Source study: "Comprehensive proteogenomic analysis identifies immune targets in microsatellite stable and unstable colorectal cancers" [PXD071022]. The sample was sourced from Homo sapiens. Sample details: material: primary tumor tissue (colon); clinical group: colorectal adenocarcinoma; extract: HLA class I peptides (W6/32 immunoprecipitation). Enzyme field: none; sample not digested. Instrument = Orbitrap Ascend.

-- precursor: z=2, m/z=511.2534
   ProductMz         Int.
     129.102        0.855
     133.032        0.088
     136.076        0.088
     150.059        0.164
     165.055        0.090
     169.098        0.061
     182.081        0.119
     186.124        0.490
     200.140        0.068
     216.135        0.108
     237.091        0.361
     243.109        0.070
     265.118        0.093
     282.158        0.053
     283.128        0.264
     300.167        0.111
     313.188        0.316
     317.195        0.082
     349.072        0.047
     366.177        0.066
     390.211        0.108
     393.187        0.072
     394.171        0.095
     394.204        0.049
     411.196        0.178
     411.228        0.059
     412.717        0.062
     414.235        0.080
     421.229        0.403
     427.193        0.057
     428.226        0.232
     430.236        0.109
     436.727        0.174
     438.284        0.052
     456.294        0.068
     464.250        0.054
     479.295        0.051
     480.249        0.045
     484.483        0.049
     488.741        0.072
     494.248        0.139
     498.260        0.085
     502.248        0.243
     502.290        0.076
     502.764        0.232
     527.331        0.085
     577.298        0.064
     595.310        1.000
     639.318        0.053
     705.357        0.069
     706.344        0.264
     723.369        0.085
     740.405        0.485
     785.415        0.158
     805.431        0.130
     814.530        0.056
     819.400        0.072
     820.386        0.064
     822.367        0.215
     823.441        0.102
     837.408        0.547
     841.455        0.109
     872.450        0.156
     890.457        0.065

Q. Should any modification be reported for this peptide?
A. No, none to report.

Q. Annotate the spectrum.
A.
* 150.059 = y1
* 237.091 = y2
* 822.367 = y7
* 200.140 = b2
* 456.294 = b4
* 527.331 = b5
* 785.415 = b7
* 872.450 = b8
* 436.727 = b8²⁺
* 438.284 = b4-H2O
* 502.248 = precursor-H2O²⁺

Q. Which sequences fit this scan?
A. AKKQAEESM
Probability: 99%
Likely also present: GKNQPSKTY [z=2] - y1 182.081, b2 186.124, y2 283.128, b3 300.167, b4 428.226, y4 498.260, y5 595.310, y6 723.369, b7 740.405, y7 837.408, b8 841.455